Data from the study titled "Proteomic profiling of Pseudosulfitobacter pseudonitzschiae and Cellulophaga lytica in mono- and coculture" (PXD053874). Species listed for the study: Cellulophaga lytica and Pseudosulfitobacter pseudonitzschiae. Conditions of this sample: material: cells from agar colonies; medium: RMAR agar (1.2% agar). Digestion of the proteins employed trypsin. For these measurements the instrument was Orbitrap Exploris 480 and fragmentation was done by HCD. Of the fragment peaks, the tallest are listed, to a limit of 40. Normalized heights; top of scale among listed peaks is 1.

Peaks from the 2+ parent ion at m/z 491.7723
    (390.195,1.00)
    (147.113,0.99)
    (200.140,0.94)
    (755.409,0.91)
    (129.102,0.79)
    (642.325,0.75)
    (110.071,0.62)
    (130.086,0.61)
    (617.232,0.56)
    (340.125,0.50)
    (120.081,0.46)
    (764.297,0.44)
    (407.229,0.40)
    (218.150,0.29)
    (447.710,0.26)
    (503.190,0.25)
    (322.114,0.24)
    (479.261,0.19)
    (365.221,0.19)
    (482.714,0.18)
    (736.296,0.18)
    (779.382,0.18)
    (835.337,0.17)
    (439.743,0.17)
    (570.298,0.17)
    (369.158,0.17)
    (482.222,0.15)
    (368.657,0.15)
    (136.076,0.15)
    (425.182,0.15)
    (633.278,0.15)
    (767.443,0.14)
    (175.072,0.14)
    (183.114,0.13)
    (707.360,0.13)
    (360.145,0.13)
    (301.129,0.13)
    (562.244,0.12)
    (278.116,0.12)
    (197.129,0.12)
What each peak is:
147.113  y1
407.229  y3
570.298  y4
755.409  y6
129.102  y1-18
130.086  y1-17
390.195  y3-17
200.140  a2
136.076  imm(Y)
Likeliest peptide: NIGKYPYK
ID confidence: confident, 98%
Modified residues: none | Molecular formula: C47H71N11O12 | Calculated mass: 981.5284 Da | Explained intensity: 44% | Cleavages seen: 4 of 7 | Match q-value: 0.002 | From protein: Peptidase M1 membrane alanine aminopeptidase (Celly_1304, F0RH91) | Taxon: Cellulophaga lytica | Order taken from the database: N1-I2, G3-K4, P6-Y7
Likely interfering peptide: SDHYNFAK, charge 2, m/z 491.22; its peaks: y2 218.150, b3 340.125, y3 365.221, y4 479.261, b4 503.190, b5 617.232, y5 642.325, b6 764.297, y6 779.382, b7 835.337